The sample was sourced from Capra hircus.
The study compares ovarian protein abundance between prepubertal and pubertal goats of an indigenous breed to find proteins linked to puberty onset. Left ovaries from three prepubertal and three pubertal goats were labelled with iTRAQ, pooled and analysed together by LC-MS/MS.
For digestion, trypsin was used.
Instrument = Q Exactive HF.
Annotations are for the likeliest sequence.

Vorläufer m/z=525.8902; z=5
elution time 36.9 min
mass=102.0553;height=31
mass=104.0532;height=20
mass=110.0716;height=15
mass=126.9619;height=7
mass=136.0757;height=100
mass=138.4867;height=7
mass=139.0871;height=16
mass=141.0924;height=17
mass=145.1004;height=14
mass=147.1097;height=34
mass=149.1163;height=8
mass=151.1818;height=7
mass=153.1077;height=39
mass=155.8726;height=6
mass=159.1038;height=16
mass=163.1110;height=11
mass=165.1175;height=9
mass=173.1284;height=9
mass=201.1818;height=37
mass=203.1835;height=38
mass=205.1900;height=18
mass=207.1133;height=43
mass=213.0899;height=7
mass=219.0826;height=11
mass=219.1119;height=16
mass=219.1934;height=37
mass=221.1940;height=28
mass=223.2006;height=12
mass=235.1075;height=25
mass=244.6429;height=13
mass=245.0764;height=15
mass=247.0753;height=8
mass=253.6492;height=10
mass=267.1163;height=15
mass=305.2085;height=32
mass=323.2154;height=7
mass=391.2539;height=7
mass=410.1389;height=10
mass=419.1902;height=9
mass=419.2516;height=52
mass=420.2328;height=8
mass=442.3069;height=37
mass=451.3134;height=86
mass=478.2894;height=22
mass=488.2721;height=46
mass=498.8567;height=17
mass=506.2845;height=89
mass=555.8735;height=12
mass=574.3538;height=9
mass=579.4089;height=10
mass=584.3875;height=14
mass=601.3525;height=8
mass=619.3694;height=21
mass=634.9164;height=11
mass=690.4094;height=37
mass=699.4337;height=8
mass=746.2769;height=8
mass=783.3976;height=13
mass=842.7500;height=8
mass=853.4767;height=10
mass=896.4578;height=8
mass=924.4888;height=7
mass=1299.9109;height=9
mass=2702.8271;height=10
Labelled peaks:
136.08  immonium Y
506.28  b2+
451.31  y1+
419.25  b1+
488.27  b2-H2O+
207.11  int(AY-CO)
690.41  b4+
442.31  y2++
102.06  immonium E
235.11  int(AY)
478.29  a2+
619.37  b3+
104.05  immonium M
498.86  y3++
245.08  int(DE)
584.39  y5++
555.87  y4++
634.92  y6++
410.14  int(YMD)
853.48  b5+
247.08  int(MD)
601.35  b3-H2O+
699.43  y7++
391.25  a1+
Call: (itraq8)-NSIAYMDEETGNLK(itraq8)K(itraq8)
Probability: 99%
Chemical formula: C93[13C]21H189N28[15N]3O36S
Calculated monoisotopic mass: 2624.4248 Da
Precursor mass error: -3.9 ppm
Share of listed intensity explained: 55%
Order not shown by the fragments: M6-E8